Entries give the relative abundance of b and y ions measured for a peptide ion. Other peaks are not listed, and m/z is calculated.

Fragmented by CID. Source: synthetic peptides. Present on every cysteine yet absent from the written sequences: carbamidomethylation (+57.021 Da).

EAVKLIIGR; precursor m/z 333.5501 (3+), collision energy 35
173.116 = 13 (y3++) / 175.119 = 1 (y1)
229.658 = 2 (y4++) / 232.140 = 21 (y2)
286.200 = 1 (y5++) / 327.713 = 1 (b6++)
345.224 = 100 (y3) / 350.247 = 6 (y6++)
399.782 = 3 (y7++) / 458.309 = 2 (y4)

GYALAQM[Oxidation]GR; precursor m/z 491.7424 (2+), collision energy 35
175.119 = 2 (y1) / 221.092 = 19 (b2)
232.140 = 15 (y2) / 289.639 = 2 (y5++)
292.129 = 53 (b3) / 346.181 = 12 (y6++)
379.176 = 19 (y3) / 381.700 = 52 (y7++)
405.213 = 39 (b4) / 463.232 = 6 (y8++)
476.250 = 43 (b5) / 507.234 = 57 (y4)
578.271 = 100 (y5) / 604.309 = 12 (b6)
691.356 = 56 (y6) / 751.344 = 13 (b7)
762.393 = 27 (y7) / 808.366 = 3 (b8)

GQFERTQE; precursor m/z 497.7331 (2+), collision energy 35
148.060 = 7 (y1) / 186.087 = 39 (b2)
276.119 = 4 (y2) / 333.156 = 16 (b3)
360.177 = 3 (b6++) / 377.167 = 10 (y3)
405.193 = 12 (y6++) / 424.206 = 39 (b7++)
462.198 = 9 (b4) / 469.222 = 3 (y7++)
533.268 = 16 (y4) / 618.299 = 16 (b5)
662.310 = 38 (y5) / 719.347 = 14 (b6)
809.379 = 100 (y6) / 847.406 = 39 (b7)

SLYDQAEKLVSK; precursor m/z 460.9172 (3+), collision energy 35
201.123 = 6 (b2) / 451.769 = 2 (y8++)
509.282 = 3 (y9++) / 590.814 = 100 (y10++)

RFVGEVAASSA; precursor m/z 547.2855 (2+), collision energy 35
177.087 = 15 (y2) / 264.119 = 29 (y3)
335.156 = 15 (y4) / 380.211 = 9 (b7++)
403.245 = 9 (b3) / 406.193 = 24 (y5)
415.730 = 59 (b8++) / 459.246 = 44 (b9++)
460.267 = 15 (b4) / 502.762 = 29 (b10++)
505.262 = 18 (y6) / 589.309 = 18 (b5)
688.378 = 35 (b6) / 691.326 = 6 (y8)
759.415 = 53 (b7) / 830.452 = 100 (b8)
917.484 = 71 (b9)

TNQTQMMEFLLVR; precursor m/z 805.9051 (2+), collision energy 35
274.187 = 16 (y2) / 344.156 = 9 (b3)
387.271 = 48 (y3) / 445.204 = 11 (b4)
500.355 = 36 (y4) / 519.777 = 5 (y8++)
573.263 = 18 (b5) / 583.807 = 4 (y9++)
634.331 = 4 (y10++) / 647.424 = 46 (y5)
698.360 = 48 (y11++) / 704.303 = 23 (b6)
755.381 = 12 (y12++) / 776.466 = 54 (y6)
835.344 = 9 (b7) / 907.507 = 71 (y7)
964.386 = 11 (b8) / 1038.547 = 100 (y8)
1111.455 = 12 (b9) / 1166.606 = 61 (y9)
1224.539 = 27 (b10) / 1267.654 = 61 (y10)
1337.623 = 23 (b11) / 1395.712 = 12 (y11)
1436.691 = 27 (b12)

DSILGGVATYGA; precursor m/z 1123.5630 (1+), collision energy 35
411.187 = 4 (y4) / 638.314 = 9 (y7)
642.346 = 23 (b7) / 695.336 = 34 (y8)
713.383 = 21 (b8) / 808.420 = 19 (y9)
814.430 = 60 (b9) / 921.504 = 6 (y10)
977.494 = 100 (b10) / 1034.515 = 47 (b11)

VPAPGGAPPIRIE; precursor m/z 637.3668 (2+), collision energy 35
197.128 = 4 (b2) / 261.145 = 2 (y2)
268.166 = 9 (b3) / 362.721 = 6 (y6++)
417.246 = 6 (y3) / 422.240 = 1 (b5)
479.261 = 3 (b6) / 503.788 = 80 (y10++)
507.298 = 8 (b11++) / 530.330 = 2 (y4)
539.306 = 18 (y11++) / 550.298 = 24 (b7)
563.840 = 19 (b12++) / 587.833 = 26 (y12++)
627.382 = 7 (y5) / 647.351 = 2 (b8)
724.435 = 100 (y6) / 744.404 = 3 (b9)
795.472 = 8 (y7) / 852.494 = 10 (y8)
857.488 = 4 (b10) / 909.515 = 15 (y9)
1006.568 = 68 (y10) / 1013.589 = 1 (b11)
1077.605 = 21 (y11) / 1174.658 = 2 (y12)